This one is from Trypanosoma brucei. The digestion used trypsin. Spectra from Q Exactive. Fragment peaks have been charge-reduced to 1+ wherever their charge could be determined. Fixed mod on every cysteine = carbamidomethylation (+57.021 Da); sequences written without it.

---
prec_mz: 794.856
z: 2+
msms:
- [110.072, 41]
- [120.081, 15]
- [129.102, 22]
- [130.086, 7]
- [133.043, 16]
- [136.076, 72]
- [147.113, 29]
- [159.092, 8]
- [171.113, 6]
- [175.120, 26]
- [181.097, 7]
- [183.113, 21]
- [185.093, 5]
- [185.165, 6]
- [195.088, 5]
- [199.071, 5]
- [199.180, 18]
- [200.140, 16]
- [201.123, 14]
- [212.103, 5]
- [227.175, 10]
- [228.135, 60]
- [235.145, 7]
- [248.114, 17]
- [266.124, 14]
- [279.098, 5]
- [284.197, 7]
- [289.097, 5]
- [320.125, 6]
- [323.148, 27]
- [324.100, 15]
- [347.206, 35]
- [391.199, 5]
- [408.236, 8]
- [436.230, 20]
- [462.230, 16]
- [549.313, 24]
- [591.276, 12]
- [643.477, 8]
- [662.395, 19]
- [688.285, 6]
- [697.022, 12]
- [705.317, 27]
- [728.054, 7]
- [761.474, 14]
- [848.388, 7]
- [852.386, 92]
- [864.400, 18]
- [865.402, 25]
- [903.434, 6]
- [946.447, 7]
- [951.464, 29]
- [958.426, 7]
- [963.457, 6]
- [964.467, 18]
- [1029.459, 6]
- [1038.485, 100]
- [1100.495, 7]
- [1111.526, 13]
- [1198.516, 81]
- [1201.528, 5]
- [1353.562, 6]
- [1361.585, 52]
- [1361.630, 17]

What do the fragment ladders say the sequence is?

Precursor record: m/z 794.856 | charge 2+ | neutral mass 1587.697 Da.

Reading from the C-terminal end, the y series starts at water plus a proton (19.018):
y1 175.120: +156.102 = R
y3 347.206: +172.086 = a mass that would fit A + T
y4 462.230: +115.024 = D
y5 591.276: +129.046 = E
y6 705.317: +114.041 = N
y7 852.386: +147.069 = F
y8 951.464: +99.078 = V
y9 1038.485: +87.021 = S
y10 1198.516: +160.031 = C(+57.02)
y11 1361.585: +163.069 = Y
From the last y ion to the intact peptide (MH+): 227.12 = a mass that would fit A + R, or L/I + N, or Q + V

b ions: N-terminus first, starting mass one proton (1.007):
b(n) 228.135: +227.128 = a mass that would fit A + R, or L/I + N, or Q + V
b(n) 391.199: +163.064 = Y

What the steps support is [227.128 Da]YCSVFNED[172.086 Da]R; they leave the rest open.

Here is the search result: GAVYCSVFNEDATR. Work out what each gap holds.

GAV accounts for the 227.128 gap (calc. 227.127).
AT accounts for the 172.086 gap (calc. 172.085).
Its calculated mass is 1587.699 Da, and the precursor gives 1587.697.

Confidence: 99%
Ion assignments:
mz,ion
120.081,imm. F
133.043,imm. C(cam)
136.076,imm. Y
171.113,int. AV
175.120,y1+
200.140,a3+
228.135,b3+
324.100,int. YC
347.206,y3+
391.199,b4+
462.230,y4+
591.276,y5+
688.285,y6-NH3+
705.317,y6+
852.386,y7+
951.464,y8+
1038.485,y9+
1198.516,y10+
1361.585,y11+